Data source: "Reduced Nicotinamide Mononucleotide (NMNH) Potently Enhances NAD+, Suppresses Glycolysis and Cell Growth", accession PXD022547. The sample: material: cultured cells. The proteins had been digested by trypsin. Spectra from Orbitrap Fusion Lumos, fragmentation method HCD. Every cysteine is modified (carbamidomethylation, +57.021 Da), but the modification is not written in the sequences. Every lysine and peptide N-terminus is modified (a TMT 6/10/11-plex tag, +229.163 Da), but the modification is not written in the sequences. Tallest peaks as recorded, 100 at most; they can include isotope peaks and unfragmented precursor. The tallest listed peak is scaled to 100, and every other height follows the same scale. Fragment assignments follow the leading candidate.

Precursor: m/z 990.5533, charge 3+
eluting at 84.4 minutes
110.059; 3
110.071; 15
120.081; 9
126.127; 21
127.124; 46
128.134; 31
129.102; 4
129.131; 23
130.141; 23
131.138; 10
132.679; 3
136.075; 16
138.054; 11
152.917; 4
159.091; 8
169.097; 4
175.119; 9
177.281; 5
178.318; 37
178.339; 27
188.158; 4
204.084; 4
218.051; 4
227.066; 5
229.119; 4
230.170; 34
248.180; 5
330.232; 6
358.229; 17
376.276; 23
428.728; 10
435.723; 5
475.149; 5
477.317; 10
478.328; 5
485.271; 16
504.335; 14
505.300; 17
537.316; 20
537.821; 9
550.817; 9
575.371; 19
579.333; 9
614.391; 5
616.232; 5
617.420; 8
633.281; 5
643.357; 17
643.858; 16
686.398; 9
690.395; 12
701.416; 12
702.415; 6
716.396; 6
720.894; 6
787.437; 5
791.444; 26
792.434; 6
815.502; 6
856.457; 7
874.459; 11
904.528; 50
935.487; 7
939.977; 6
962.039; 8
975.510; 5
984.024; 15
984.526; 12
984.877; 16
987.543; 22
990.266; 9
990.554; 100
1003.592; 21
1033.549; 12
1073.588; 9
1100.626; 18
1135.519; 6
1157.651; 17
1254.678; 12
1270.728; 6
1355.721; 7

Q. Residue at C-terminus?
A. Residue: lysine (K).

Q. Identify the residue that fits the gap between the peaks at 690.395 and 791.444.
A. The separation is 101.049, consistent with threonine (T) at residue mass 101.048.

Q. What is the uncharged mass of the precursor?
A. First m/z − 1.00728, then × 3: 2968.638 Da.

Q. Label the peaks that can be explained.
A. [(376.276, "y1 +K"), (504.335, "y2 +Q"), (575.371, "y3 +A"), (690.395, "y4 +D"), (791.444, "y5 +T"), (904.528, "y6 +L"), (1003.592, "y7 +V"), (1254.678, "y9 +NH"), (1355.721, "y10 +T"), (358.229, "b1 +Q"), (505.300, "b2 +F"), (716.396, "b4 +PN"), (787.437, "b5 +A"), (874.459, "b6 +S"), (987.543, "b7 +L"), (1100.626, "b8 +I"), (1157.651, "b9 +G"), (1270.728, "b10 +L"), (984.024, "b17^2+"), (1033.549, "b18^2+ +V"), (856.457, "b6-H2O"), (975.510, "b17-NH3^2+"), (330.232, "a1"), (984.877, "parent-NH3^3+"), (990.554, "parent^3+"), (110.071, "imm(H)"), (120.081, "imm(F)"), (230.170, "tag ion"), (126.127, "reporter ion"), (127.124, "reporter ion"), (128.134, "reporter ion"), (129.131, "reporter ion"), (130.141, "reporter ion"), (131.138, "reporter ion"), (984.526, "b17^2+ isotope")]

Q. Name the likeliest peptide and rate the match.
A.
  QFPNASLIGLTATATNHVLTDAQK (near certain, 99%)

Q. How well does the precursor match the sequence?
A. The theoretical m/z is 990.5535, which gives an error of -0.2 ppm.

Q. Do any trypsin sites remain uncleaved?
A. None were missed.